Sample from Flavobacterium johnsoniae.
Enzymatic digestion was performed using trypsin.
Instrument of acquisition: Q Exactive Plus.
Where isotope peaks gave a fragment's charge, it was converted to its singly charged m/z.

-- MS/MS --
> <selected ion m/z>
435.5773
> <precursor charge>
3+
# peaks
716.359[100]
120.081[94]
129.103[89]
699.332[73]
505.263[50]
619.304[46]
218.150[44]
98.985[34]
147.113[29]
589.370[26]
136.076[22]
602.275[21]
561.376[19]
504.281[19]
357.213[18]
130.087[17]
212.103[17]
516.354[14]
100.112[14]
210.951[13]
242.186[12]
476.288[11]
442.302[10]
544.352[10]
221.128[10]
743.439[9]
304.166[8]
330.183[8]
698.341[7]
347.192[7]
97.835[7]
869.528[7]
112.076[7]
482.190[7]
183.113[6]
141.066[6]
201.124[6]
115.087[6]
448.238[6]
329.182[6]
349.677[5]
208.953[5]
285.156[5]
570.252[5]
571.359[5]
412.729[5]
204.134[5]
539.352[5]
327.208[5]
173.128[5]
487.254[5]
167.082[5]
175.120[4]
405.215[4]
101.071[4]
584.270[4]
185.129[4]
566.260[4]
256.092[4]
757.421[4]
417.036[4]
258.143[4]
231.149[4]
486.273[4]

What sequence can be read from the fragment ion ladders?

The precursor, m/z 435.5773 with charge state 3+, has neutral mass 1303.710 Da.

We read the y series from the C-terminus, starting from water plus a proton (19.018):
y1 147.113: +128.095 = K
y2 218.150: +71.037 = A
y3 347.192: +129.042 = E
y4 448.238: +101.046 = T
y5 505.263: +57.025 = G
y6 619.304: +114.041 = N
y7 716.359: +97.055 = P
From the last y ion to the intact peptide (MH+): 588.36 = an unread stretch

The b-ion series, read from the N-terminus, with a start of 1.007 (one proton):
b2 242.186: +241.179 = perhaps K + L/I (order unknown)
b4 442.302: +200.116 = perhaps L/I + S, or T + V (order unknown)
b5 589.370: +147.068 = F

Result: [gap 241.179][gap 200.116]FPNGTEAK, incomplete where a mass is shown.

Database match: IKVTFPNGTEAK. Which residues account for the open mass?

The gap of 241.179 is IK, calculated 241.179.
The gap of 200.116 is VT, calculated 200.116.
Calculated mass 1303.714 Da; observed 1303.710 Da.

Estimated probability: 99%
Assignments: 120.081 = immonium F | 129.103 = y1-H2O | 130.087 = y1-NH3 | 147.113 = y1 | 201.124 = y2-NH3 | 212.103 = int PN | 218.150 = y2 | 242.186 = b2 | 329.182 = y3-H2O | 347.192 = y3 | 349.677 = y7-H2O 2+ | 442.302 = b4 | 448.238 = y4 | 476.288 = int KVTF | 487.254 = y5-H2O | 505.263 = y5 | 561.376 = a5 | 570.252 = int PNGTEA | 571.359 = b5-H2O | 589.370 = b5 | 602.275 = y6-NH3 | 619.304 = y6 | 698.341 = y7-H2O | 699.332 = y7-NH3 | 716.359 = y7